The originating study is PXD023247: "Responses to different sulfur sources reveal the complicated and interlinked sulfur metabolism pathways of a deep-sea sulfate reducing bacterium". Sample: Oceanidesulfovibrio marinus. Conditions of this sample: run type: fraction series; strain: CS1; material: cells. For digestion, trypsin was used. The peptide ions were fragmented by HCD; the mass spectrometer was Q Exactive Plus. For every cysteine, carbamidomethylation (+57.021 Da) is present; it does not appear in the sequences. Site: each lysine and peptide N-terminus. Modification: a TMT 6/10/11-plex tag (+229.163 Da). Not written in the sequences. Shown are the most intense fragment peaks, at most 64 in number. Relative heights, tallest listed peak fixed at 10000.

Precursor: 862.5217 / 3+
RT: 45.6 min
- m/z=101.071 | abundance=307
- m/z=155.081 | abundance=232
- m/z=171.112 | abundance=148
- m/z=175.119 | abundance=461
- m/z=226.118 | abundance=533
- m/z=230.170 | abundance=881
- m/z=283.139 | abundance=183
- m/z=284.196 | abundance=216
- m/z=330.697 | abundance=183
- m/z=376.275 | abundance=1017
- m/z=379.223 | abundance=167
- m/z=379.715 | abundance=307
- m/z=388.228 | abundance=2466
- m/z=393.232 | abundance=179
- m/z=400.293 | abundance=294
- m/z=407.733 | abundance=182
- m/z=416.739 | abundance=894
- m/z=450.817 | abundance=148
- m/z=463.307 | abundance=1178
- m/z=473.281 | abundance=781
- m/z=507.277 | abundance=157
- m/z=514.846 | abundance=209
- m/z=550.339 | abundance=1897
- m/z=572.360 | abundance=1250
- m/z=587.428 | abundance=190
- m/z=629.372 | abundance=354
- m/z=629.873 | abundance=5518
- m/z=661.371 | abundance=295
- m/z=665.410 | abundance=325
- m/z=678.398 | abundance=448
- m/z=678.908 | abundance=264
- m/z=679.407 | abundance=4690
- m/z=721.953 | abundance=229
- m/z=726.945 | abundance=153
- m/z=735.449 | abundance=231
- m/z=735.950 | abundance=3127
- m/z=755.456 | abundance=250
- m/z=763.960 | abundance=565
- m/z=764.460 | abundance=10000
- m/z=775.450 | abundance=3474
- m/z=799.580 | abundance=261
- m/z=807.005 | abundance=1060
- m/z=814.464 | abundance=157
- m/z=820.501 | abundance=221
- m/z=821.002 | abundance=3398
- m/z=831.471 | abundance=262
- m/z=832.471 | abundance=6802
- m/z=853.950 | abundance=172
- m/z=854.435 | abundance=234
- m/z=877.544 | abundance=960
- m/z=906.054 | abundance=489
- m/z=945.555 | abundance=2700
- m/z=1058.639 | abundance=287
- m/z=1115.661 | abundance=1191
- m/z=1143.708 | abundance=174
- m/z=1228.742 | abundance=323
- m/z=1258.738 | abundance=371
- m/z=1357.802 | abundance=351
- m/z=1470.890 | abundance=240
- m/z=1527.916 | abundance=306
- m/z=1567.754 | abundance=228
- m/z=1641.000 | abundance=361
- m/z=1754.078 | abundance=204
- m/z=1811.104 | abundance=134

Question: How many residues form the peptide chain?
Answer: The peptide has 18 residues.

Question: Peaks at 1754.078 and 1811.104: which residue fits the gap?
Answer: The two peaks differ by 57.026; this matches glycine (G), residue mass 57.021.

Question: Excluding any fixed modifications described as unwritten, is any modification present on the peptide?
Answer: Modifications to report: none.

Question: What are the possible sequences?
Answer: KLVTQDDVLGIIGPQSSK, probability 99%

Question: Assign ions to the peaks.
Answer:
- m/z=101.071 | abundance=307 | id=imm Q
- m/z=155.081 | abundance=232 | id=GP internal
- m/z=171.112 | abundance=148 | id=LG internal
- m/z=175.119 | abundance=461 | id=?
- m/z=226.118 | abundance=533 | id=PQ internal
- m/z=230.170 | abundance=881 | id=intact tag
- m/z=283.139 | abundance=183 | id=GPQ internal
- m/z=284.196 | abundance=216 | id=LGI internal
- m/z=330.697 | abundance=183 | id=y4-H2O²⁺
- m/z=376.275 | abundance=1017 | id=y1
- m/z=379.223 | abundance=167 | id=y5-H2O²⁺
- m/z=379.715 | abundance=307 | id=y5-NH3²⁺
- m/z=388.228 | abundance=2466 | id=y5²⁺
- m/z=393.232 | abundance=179 | id=?
- m/z=400.293 | abundance=294 | id=b3²⁺
- m/z=407.733 | abundance=182 | id=y6-H2O²⁺
- m/z=416.739 | abundance=894 | id=y6²⁺
- m/z=450.817 | abundance=148 | id=b4²⁺
- m/z=463.307 | abundance=1178 | id=y2
- m/z=473.281 | abundance=781 | id=y7²⁺
- m/z=507.277 | abundance=157 | id=?
- m/z=514.846 | abundance=209 | id=b5²⁺
- m/z=550.339 | abundance=1897 | id=y3
- m/z=572.360 | abundance=1250 | id=b6²⁺
- m/z=587.428 | abundance=190 | id=b1
- m/z=629.372 | abundance=354 | id=?
- m/z=629.873 | abundance=5518 | id=b7²⁺
- m/z=661.371 | abundance=295 | id=y4-NH3
- m/z=665.410 | abundance=325 | id=?
- m/z=678.398 | abundance=448 | id=y4
- m/z=678.908 | abundance=264 | id=?
- m/z=679.407 | abundance=4690 | id=b8²⁺
- m/z=721.953 | abundance=229 | id=?
- m/z=726.945 | abundance=153 | id=b9-H2O²⁺
- m/z=735.449 | abundance=231 | id=?
- m/z=735.950 | abundance=3127 | id=b9²⁺
- m/z=755.456 | abundance=250 | id=b10-H2O²⁺
- m/z=763.960 | abundance=565 | id=?
- m/z=764.460 | abundance=10000 | id=b10²⁺
- m/z=775.450 | abundance=3474 | id=y5
- m/z=799.580 | abundance=261 | id=b3
- m/z=807.005 | abundance=1060 | id=?
- m/z=814.464 | abundance=157 | id=y6-H2O
- m/z=820.501 | abundance=221 | id=?
- m/z=821.002 | abundance=3398 | id=b11²⁺
- m/z=831.471 | abundance=262 | id=?
- m/z=832.471 | abundance=6802 | id=y6
- m/z=853.950 | abundance=172 | id=?
- m/z=854.435 | abundance=234 | id=?
- m/z=877.544 | abundance=960 | id=b12²⁺
- m/z=906.054 | abundance=489 | id=b13²⁺
- m/z=945.555 | abundance=2700 | id=y7
- m/z=1058.639 | abundance=287 | id=y8
- m/z=1115.661 | abundance=1191 | id=y9
- m/z=1143.708 | abundance=174 | id=b6
- m/z=1228.742 | abundance=323 | id=y10
- m/z=1258.738 | abundance=371 | id=b7
- m/z=1357.802 | abundance=351 | id=b8
- m/z=1470.890 | abundance=240 | id=b9
- m/z=1527.916 | abundance=306 | id=b10
- m/z=1567.754 | abundance=228 | id=?
- m/z=1641.000 | abundance=361 | id=b11
- m/z=1754.078 | abundance=204 | id=b12
- m/z=1811.104 | abundance=134 | id=b13